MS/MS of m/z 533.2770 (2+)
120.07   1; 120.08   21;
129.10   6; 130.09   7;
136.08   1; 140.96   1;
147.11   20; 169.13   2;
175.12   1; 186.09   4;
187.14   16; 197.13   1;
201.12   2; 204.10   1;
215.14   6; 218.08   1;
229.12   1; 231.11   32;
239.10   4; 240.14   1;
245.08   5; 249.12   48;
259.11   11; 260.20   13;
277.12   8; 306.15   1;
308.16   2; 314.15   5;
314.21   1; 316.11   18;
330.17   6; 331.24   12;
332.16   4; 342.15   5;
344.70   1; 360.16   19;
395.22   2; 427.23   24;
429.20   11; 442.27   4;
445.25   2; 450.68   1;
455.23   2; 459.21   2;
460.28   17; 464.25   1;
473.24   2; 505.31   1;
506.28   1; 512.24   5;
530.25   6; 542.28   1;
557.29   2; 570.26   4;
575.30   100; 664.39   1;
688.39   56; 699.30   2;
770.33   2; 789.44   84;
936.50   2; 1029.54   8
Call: EFTLDEAIK - 99%
Mods: none
Elemental formula: C48H76N10O17
Calculated monoisotopic mass: 1064.5390 Da
Share of listed intensity explained: 80%
Bonds covered: 8 of 8
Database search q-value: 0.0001
From protein: Uncharacterized protein LOC113494126 isoform X1 (LOC113494126, A0A7E5VIJ3)
Species: Trichoplusia ni
Neutral mass: 1064.539 Da
What each peak is: 120.08 (F immonium); 129.10 (y1-H2O); 130.09 (y1-NH3); 147.11 (y1); 187.14 (int TL-CO); 197.13 (int TL-H2O); 201.12 (int LD-CO); 215.14 (int TL); 229.12 (int LD); 245.08 (int DE); 249.12 (a2); 259.11 (b2-H2O); 260.20 (y2); 277.12 (b2); 314.21 (y3-NH3); 316.11 (int DEA); 330.17 (int TLD); 331.24 (y3); 344.70 (y6^2); 360.16 (b3-H2O); 395.22 (y7^2); 429.20 (int LDEA); 442.27 (y4-H2O); 459.21 (int TLDE); 460.28 (y4); 473.24 (b4-H2O); 557.29 (y5-H2O); 575.30 (y5); 688.39 (y6); 789.44 (y7); 936.50 (y8)

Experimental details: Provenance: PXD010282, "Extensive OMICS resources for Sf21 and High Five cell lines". Organisms in this study: Spodoptera frugiperda and Trichoplusia ni. Recorded for this sample: strain: High Five; material: cells; extract: tryptic peptides, high pH reversed-phase prefractionated; method: MaxQuant Andromeda peak list, HCD FTMS. The digestion used trypsin. Fragment m/z values are singly charged equivalents where a charge could be assigned, and as recorded otherwise.